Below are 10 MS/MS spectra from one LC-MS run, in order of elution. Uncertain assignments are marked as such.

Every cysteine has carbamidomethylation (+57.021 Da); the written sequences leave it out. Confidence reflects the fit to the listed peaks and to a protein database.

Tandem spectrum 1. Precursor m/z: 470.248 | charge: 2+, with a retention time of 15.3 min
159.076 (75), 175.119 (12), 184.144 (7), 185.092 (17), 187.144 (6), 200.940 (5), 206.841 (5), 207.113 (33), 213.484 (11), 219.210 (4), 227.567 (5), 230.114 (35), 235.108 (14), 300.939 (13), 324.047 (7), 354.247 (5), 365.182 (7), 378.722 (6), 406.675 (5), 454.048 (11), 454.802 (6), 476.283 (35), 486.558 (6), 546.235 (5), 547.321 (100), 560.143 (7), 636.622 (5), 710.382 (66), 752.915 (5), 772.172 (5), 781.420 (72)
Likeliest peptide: unidentified

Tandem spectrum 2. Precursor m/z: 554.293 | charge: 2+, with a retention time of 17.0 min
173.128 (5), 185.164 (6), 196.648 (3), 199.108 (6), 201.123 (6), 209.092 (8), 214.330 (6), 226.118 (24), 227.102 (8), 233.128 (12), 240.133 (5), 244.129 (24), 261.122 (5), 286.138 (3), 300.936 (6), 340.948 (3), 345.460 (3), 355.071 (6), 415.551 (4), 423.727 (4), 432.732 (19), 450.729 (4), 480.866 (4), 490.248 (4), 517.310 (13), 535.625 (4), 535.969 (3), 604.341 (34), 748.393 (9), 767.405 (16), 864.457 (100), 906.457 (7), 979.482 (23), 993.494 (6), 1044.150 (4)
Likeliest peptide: KDPYSGATLR (90%)
Fragment ions:
173.128 5 ?
185.164 6 ?
196.648 3 ?
199.108 6 ?
201.123 6 ?
209.092 8 ?
214.330 6 ?
226.118 24 b2-H2O
227.102 8 b2-NH3
233.128 12 internal-PY-CO
240.133 5 ?
244.129 24 b2
261.122 5 internal-PY
286.138 3 ?
300.936 6 ?
340.948 3 ?
345.460 3 ?
355.071 6 ?
415.551 4 ?
423.727 4 y8-H2O^2
432.732 19 y8^2
450.729 4 ?
480.866 4 ?
490.248 4 y9^2
517.310 13 y5
535.625 4 ?
535.969 3 ?
604.341 34 y6
748.393 9 ?
767.405 16 y7
864.457 100 y8
906.457 7 ?
979.482 23 y9
993.494 6 ?
1044.150 4 ?

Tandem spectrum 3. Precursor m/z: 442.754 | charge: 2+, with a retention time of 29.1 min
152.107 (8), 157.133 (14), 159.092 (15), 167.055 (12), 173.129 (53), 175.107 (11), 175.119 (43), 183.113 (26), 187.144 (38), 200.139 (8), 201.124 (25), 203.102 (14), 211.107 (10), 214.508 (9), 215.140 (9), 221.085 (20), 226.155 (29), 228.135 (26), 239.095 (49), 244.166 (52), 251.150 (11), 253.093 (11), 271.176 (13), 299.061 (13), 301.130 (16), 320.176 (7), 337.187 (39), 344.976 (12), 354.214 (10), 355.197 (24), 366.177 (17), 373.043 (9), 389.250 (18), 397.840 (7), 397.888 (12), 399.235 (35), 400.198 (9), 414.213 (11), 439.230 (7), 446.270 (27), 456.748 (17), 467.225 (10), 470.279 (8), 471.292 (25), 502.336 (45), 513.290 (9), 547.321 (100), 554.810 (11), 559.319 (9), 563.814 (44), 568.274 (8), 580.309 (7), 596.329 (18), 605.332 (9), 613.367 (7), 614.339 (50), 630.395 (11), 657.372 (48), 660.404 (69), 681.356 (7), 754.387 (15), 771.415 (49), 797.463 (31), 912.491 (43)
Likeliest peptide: INWVQPK (90%)
Fragment ions:
152.107 8 ?
157.133 14 ?
159.092 15 immonium W
167.055 12 ?
173.129 53 ?
175.107 11 ?
175.119 43 ?
183.113 26 ?
187.144 38 ?
200.139 8 a2
201.124 25 ?
203.102 14 ?
211.107 10 b2-NH3
214.508 9 ?
215.140 9 ?
221.085 20 ?
226.155 29 y2-H2O
228.135 26 b2
239.095 49 ?
244.166 52 y2
251.150 11 ?
253.093 11 ?
271.176 13 ?
299.061 13 ?
301.130 16 ?
320.176 7 ?
337.187 39 ?
344.976 12 ?
354.214 10 y3-H2O
355.197 24 y3-NH3
366.177 17 ?
373.043 9 ?
389.250 18 ?
397.840 7 ?
397.888 12 ?
399.235 35 ?
400.198 9 internal-NWV
414.213 11 b3
439.230 7 ?
446.270 27 ?
456.748 17 ?
467.225 10 ?
470.279 8 ?
471.292 25 y4
502.336 45 ?
513.290 9 ?
547.321 100 ?
554.810 11 ?
559.319 9 ?
563.814 44 ?
568.274 8 ?
580.309 7 ?
596.329 18 ?
605.332 9 ?
613.367 7 ?
614.339 50 ?
630.395 11 ?
657.372 48 y5
660.404 69 ?
681.356 7 ?
754.387 15 y6-NH3
771.415 49 y6
797.463 31 ?
912.491 43 ?

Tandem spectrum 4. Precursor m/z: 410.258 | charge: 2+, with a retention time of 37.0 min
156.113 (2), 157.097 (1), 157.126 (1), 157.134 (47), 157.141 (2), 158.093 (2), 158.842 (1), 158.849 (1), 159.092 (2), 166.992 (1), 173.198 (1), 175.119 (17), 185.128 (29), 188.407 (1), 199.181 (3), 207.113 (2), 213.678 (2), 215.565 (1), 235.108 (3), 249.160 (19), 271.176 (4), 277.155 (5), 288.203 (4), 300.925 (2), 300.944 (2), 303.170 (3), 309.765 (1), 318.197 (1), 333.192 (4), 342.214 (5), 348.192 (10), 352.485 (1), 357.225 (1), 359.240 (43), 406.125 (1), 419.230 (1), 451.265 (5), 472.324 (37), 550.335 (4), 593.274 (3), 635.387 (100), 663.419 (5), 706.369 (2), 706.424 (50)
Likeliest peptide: LAYIALR (45%); alternatively IAYLALR (45%)
Fragment ions (first sequence):
156.113 2 ?
157.097 1 ?
157.126 1 ?
157.134 47 a2
157.141 2 ?
158.093 2 y1-NH3
158.842 1 ?
158.849 1 ?
159.092 2 ?
166.992 1 ?
173.198 1 ?
175.119 17 y1
185.128 29 b2
188.407 1 ?
199.181 3 ?
207.113 2 internal-AY-CO
213.678 2 ?
215.565 1 ?
235.108 3 internal-AY
249.160 19 internal-YI-CO
271.176 4 y2-NH3
277.155 5 internal-YI
288.203 4 y2
300.925 2 ?
300.944 2 ?
303.170 3 ?
309.765 1 ?
318.197 1 y5^2
333.192 4 ?
342.214 5 y3-NH3
348.192 10 b3
352.485 1 ?
357.225 1 ?
359.240 43 y3
406.125 1 ?
419.230 1 internal-AYIA
451.265 5 ?
472.324 37 y4
550.335 4 ?
593.274 3 ?
635.387 100 y5
663.419 5 ?
706.369 2 ?
706.424 50 y6

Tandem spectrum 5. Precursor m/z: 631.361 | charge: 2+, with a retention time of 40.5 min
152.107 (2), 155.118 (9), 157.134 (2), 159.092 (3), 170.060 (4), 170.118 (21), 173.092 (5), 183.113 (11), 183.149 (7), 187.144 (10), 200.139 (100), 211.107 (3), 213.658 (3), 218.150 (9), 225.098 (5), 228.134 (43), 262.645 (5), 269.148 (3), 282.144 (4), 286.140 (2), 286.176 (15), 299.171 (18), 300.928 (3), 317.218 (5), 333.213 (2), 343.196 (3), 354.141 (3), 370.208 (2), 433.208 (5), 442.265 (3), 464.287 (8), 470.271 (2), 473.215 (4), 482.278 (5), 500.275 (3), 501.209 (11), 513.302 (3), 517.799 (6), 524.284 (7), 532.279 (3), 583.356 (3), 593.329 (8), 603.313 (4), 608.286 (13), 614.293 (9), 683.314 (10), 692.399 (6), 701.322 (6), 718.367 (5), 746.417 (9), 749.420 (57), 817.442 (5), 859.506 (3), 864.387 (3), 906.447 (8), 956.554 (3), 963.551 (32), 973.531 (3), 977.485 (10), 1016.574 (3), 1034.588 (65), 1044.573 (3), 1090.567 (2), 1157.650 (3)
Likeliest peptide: unknown
Some peaks fit a peptide that may have been co-isolated: TAIAGQIPGFCK/2 at m/z 631.83, with 173.09 b2 | 286.18 b3 | 608.29 y5 | 906.45 y8 | 977.49 y9 | 1090.57 y10

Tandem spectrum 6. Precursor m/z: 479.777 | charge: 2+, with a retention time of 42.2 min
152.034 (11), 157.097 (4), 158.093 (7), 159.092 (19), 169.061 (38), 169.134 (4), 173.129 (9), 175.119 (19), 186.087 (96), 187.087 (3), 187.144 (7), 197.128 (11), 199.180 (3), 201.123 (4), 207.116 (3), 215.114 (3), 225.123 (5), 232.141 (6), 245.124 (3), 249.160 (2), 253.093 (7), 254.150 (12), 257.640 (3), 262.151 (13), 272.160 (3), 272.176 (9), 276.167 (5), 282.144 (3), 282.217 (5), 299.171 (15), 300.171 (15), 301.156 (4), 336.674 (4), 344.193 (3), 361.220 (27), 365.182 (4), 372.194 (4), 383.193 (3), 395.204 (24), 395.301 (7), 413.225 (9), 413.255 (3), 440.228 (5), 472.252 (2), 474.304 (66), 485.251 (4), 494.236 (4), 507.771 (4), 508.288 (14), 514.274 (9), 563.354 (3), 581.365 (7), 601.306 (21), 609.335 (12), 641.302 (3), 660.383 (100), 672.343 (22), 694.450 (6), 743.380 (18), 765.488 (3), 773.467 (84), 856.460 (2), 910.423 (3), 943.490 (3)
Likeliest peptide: GQLWLVSR (98%)
Fragment ions:
152.034 11 ?
157.097 4 ?
158.093 7 a2
159.092 19 immonium W
169.061 38 b2-NH3
169.134 4 ?
173.129 9 ?
175.119 19 y1
186.087 96 b2
187.087 3 ?
187.144 7 ?
197.128 11 ?
199.180 3 ?
201.123 4 ?
207.116 3 ?
215.114 3 ?
225.123 5 ?
232.141 6 ?
245.124 3 y2-NH3
249.160 2 ?
253.093 7 ?
254.150 12 ?
257.640 3 ?
262.151 13 y2
272.160 3 ?
272.176 9 internal-LW-CO
276.167 5 ?
282.144 3 b3-NH3
282.217 5 ?
299.171 15 b3
300.171 15 internal-LW
301.156 4 ?
336.674 4 ?
344.193 3 y3-NH3
361.220 27 y3
365.182 4 ?
372.194 4 ?
383.193 3 ?
395.204 24 ?
395.301 7 ?
413.225 9 ?
413.255 3 internal-LWL
440.228 5 ?
472.252 2 ?
474.304 66 y4
485.251 4 b4
494.236 4 ?
507.771 4 ?
508.288 14 ?
514.274 9 ?
563.354 3 ?
581.365 7 ?
601.306 21 ?
609.335 12 ?
641.302 3 ?
660.383 100 y5
672.343 22 ?
694.450 6 ?
743.380 18 ?
765.488 3 ?
773.467 84 y6
856.460 2 ?
910.423 3 ?
943.490 3 ?
Probably co-isolated: IQHDFWTIYGR/3 at m/z 479.24, with 232.14 y2 | 395.20 y3 | 494.24 b4 | 508.29 y4 | 609.34 y5 | 641.30 b5

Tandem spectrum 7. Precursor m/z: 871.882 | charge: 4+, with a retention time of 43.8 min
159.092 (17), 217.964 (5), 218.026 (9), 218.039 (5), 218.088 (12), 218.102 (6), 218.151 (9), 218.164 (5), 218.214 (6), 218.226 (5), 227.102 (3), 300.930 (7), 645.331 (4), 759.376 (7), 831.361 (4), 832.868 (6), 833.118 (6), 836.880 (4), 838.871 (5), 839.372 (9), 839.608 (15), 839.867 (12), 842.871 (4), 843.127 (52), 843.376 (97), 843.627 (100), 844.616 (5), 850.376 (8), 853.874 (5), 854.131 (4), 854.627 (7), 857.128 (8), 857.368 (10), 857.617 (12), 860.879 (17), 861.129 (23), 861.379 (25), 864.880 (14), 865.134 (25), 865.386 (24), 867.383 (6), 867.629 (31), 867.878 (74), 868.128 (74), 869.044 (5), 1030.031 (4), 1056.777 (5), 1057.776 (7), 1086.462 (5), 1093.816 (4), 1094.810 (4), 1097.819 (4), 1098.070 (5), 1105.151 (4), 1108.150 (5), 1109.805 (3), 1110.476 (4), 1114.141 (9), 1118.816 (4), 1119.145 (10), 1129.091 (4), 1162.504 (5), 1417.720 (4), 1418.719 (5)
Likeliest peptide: unknown

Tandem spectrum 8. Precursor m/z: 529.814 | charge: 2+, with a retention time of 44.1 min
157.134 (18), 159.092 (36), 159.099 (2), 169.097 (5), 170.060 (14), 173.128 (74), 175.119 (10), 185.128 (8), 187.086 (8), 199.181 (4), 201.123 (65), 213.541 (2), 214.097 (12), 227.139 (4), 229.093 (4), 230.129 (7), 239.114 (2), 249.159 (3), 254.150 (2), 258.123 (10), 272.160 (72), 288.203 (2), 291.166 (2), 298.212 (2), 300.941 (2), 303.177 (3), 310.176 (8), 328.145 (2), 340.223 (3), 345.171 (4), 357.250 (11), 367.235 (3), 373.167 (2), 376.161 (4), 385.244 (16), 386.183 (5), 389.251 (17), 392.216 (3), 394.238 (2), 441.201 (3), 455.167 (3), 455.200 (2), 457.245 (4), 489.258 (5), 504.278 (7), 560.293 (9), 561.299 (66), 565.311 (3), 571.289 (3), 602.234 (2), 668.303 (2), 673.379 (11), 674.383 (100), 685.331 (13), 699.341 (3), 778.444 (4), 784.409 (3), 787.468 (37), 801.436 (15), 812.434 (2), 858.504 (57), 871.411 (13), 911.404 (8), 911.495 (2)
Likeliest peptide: SLAIIGDTIR (99%)
Fragment ions:
157.134 18 internal-LA-CO
159.092 36 ?
159.099 2 ?
169.097 5 ?
170.060 14 ?
173.128 74 a2
175.119 10 y1
185.128 8 internal-LA
187.086 8 ?
199.181 4 ?
201.123 65 b2
213.541 2 ?
214.097 12 ?
227.139 4 ?
229.093 4 ?
230.129 7 ?
239.114 2 ?
249.159 3 ?
254.150 2 b3-H2O
258.123 10 ?
272.160 72 b3
288.203 2 y2
291.166 2 ?
298.212 2 internal-LAI
300.941 2 ?
303.177 3 ?
310.176 8 ?
328.145 2 ?
340.223 3 ?
345.171 4 ?
357.250 11 a4
367.235 3 b4-H2O
373.167 2 ?
376.161 4 ?
385.244 16 b4
386.183 5 ?
389.251 17 y3
392.216 3 ?
394.238 2 y7^2
441.201 3 ?
455.167 3 ?
455.200 2 ?
457.245 4 ?
489.258 5 ?
504.278 7 y4
560.293 9 ?
561.299 66 y5
565.311 3 ?
571.289 3 ?
602.234 2 ?
668.303 2 ?
673.379 11 ?
674.383 100 y6
685.331 13 ?
699.341 3 ?
778.444 4 ?
784.409 3 ?
787.468 37 y7
801.436 15 ?
812.434 2 ?
858.504 57 y8
871.411 13 ?
911.404 8 ?
911.495 2 ?

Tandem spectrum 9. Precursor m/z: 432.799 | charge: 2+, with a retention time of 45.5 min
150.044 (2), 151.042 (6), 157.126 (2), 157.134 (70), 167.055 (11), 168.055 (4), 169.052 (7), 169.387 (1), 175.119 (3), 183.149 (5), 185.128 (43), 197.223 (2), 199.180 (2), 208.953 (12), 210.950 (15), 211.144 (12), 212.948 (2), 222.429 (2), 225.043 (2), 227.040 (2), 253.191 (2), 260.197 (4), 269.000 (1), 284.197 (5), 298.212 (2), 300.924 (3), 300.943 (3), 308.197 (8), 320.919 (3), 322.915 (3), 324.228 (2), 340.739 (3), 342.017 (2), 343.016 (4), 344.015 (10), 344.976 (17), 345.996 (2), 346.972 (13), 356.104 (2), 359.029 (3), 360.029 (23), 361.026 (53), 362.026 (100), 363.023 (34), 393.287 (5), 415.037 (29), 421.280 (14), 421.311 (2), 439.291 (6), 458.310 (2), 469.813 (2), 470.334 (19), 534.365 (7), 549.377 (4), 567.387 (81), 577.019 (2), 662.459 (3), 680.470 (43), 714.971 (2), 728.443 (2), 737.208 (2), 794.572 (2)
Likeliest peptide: AILPPIIK (50%)
Fragment ions:
150.044 2 ?
151.042 6 ?
157.126 2 ?
157.134 70 a2
167.055 11 ?
168.055 4 ?
169.052 7 ?
169.387 1 ?
175.119 3 ?
183.149 5 ?
185.128 43 b2
197.223 2 ?
199.180 2 ?
208.953 12 ?
210.950 15 ?
211.144 12 ?
212.948 2 ?
222.429 2 ?
225.043 2 ?
227.040 2 ?
253.191 2 ?
260.197 4 y2
269.000 1 ?
284.197 5 y5^2
298.212 2 b3
300.924 3 ?
300.943 3 ?
308.197 8 internal-LPP
320.919 3 ?
322.915 3 ?
324.228 2 internal-ILP
340.739 3 y6^2
342.017 2 ?
343.016 4 ?
344.015 10 ?
344.976 17 ?
345.996 2 ?
346.972 13 ?
356.104 2 ?
359.029 3 ?
360.029 23 ?
361.026 53 ?
362.026 100 ?
363.023 34 ?
393.287 5 ?
415.037 29 ?
421.280 14 internal-ILPP
421.311 2 ?
439.291 6 ?
458.310 2 ?
469.813 2 ?
470.334 19 y4
534.365 7 ?
549.377 4 ?
567.387 81 y5
577.019 2 ?
662.459 3 ?
680.470 43 y6
714.971 2 ?
728.443 2 ?
737.208 2 ?
794.572 2 ?

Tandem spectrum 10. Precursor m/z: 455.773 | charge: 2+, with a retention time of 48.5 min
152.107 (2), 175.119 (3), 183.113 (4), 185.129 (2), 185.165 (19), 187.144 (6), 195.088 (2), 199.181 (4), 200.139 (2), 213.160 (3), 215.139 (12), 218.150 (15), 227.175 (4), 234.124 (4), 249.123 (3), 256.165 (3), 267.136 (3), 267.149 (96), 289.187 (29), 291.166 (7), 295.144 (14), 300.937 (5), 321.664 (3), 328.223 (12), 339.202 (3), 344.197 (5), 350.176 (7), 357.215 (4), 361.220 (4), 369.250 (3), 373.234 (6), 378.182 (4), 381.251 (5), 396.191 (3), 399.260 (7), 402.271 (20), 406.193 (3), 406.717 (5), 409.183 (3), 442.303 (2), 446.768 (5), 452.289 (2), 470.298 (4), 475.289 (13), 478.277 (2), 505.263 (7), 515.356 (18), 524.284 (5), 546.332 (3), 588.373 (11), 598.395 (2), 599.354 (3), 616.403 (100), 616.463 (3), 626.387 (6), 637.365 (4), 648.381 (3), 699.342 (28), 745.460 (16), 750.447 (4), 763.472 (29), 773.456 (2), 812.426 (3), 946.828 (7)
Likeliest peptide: FFTLLAAK (98%)
Fragment ions:
152.107 2 ?
175.119 3 ?
183.113 4 ?
185.129 2 internal-LA
185.165 19 ?
187.144 6 internal-TL-CO
195.088 2 ?
199.181 4 internal-LL-CO
200.139 2 y2-H2O
213.160 3 ?
215.139 12 internal-TL
218.150 15 y2
227.175 4 internal-LL
234.124 4 ?
249.123 3 internal-FT
256.165 3 internal-LAA
267.136 3 ?
267.149 96 a2
289.187 29 y3
291.166 7 ?
295.144 14 b2
300.937 5 ?
321.664 3 ?
328.223 12 internal-TLL
339.202 3 ?
344.197 5 ?
350.176 7 ?
357.215 4 ?
361.220 4 ?
369.250 3 internal-LLAA
373.234 6 y7-H2O^2
378.182 4 b3-H2O
381.251 5 ?
396.191 3 b3
399.260 7 internal-TLLA
402.271 20 y4
406.193 3 ?
406.717 5 ?
409.183 3 ?
442.303 2 ?
446.768 5 p-H2O^2
452.289 2 ?
470.298 4 ?
475.289 13 internal-FTLL
478.277 2 ?
505.263 7 ?
515.356 18 y5
524.284 5 ?
546.332 3 ?
588.373 11 ?
598.395 2 y6-H2O
599.354 3 ?
616.403 100 y6
616.463 3 ?
626.387 6 ?
637.365 4 ?
648.381 3 ?
699.342 28 ?
745.460 16 y7-H2O
750.447 4 ?
763.472 29 y7
773.456 2 ?
812.426 3 ?
946.828 7 ?

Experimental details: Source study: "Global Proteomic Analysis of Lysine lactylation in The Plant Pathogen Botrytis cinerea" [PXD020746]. The sample: organism: Botrytis cinerea; strain: B05.10; material: mycelium; genotype: wild type; medium: YEPD; extract: anti-lactyllysine enriched tryptic peptides. enzyme=trypsin. Spectra were recorded on Q Exactive HF using HCD fragmentation.